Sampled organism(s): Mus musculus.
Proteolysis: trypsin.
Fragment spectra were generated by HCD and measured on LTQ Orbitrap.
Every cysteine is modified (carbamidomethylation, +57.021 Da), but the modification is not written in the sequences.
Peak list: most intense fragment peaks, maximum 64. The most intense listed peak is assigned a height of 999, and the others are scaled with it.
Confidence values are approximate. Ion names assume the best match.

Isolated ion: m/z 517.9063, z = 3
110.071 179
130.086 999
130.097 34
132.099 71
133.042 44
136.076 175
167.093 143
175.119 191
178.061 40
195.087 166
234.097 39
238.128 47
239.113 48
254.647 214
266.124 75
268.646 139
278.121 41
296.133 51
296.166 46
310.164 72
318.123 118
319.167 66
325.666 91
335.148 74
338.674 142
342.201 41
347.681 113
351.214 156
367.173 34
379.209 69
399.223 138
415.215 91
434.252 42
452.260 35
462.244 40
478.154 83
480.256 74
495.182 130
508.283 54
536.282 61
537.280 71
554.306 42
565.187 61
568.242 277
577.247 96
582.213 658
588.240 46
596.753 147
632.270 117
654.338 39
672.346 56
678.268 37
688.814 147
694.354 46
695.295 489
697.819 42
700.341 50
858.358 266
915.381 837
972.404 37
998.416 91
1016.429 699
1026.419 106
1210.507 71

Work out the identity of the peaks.
110.071 imm H; 130.086 a1+; 133.042 imm C(cam); 136.076 imm Y; 167.093 int. GH-CO; 175.119 y1+; 195.087 int. GH; 239.113 int. HT; 266.124 int. AGH; 268.646 b5++; 296.133 int. GHT; 310.164 b6-H2O++; 318.123 y2-NH3+; 319.167 b6++; 335.148 y2+; 338.674 b7-H2O++; 342.201 b3+; 347.681 b7++; 367.173 int. AGHT; 379.209 int. LAGH; 399.223 b4+; 478.154 y3-NH3+; 495.182 y3+; 536.282 b5+; 565.187 y4-NH3+; 568.242 y9-H2O++; 577.247 y9++; 582.213 y4+; 596.753 y10-H2O++; 632.270 y11-H2O++; 678.268 y5-NH3+; 688.814 y12-H2O++; 694.354 b7+; 695.295 y5+; 697.819 y12++; 858.358 y6+; 915.381 y7+; 998.416 y8-H2O+; 1016.429 y8+; 1210.507 y10+

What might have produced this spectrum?
1) (me2)-ELAGHTGYLSCCR [90%]

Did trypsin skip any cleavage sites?
Missed cleavages: none.

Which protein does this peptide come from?
Guanine nucleotide-binding protein G(I)/G(S)/G(T) subunit beta-1 (Gnb1, P62874), residues 138 to 150.

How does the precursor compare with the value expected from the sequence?
Error +0.1 ppm vs. calculated m/z 517.9063.